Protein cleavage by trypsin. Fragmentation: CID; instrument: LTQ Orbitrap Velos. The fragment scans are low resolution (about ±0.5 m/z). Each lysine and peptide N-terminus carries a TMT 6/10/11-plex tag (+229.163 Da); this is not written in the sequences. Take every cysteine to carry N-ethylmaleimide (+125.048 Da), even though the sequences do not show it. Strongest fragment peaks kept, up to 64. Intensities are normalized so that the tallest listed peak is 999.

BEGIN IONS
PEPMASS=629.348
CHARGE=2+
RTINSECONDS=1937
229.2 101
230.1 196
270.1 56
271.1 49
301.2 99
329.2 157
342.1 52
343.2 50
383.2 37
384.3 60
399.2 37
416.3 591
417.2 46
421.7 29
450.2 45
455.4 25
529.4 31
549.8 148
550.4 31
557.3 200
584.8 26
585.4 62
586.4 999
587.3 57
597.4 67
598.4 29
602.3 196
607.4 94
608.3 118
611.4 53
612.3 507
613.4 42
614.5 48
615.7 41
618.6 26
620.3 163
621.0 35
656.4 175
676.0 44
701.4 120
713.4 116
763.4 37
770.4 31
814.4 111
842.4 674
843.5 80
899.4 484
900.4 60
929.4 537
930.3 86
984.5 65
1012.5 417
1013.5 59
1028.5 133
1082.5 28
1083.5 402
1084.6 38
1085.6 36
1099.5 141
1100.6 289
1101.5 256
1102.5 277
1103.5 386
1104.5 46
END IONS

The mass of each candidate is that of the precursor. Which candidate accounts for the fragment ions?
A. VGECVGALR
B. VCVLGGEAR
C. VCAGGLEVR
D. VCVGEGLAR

D, which is VCVGEGLAR. The counts of b and y ions that match are 6 for A, 8 for B, 6 for C and 12 for D.

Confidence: high
Labelled peaks:
mz,ion
842.4,b5+
416.3,y4+
929.4,y8+
899.4,b6+
1012.5,b7+
1083.5,b8+
557.3,b2+
602.3,y6+
656.4,b3+
620.3,precursor-H2O++
329.2,b1+
701.4,y7+
713.4,b4+
814.4,a5+
229.2,y2-NH3+
301.2,a1+
930.3,y8+ isotope
843.5,b5+ isotope
900.4,b6+ isotope
1013.5,b7+ isotope
417.2,y4+ isotope
1084.6,b8+ isotope
399.2,y4-NH3+
529.4,a2+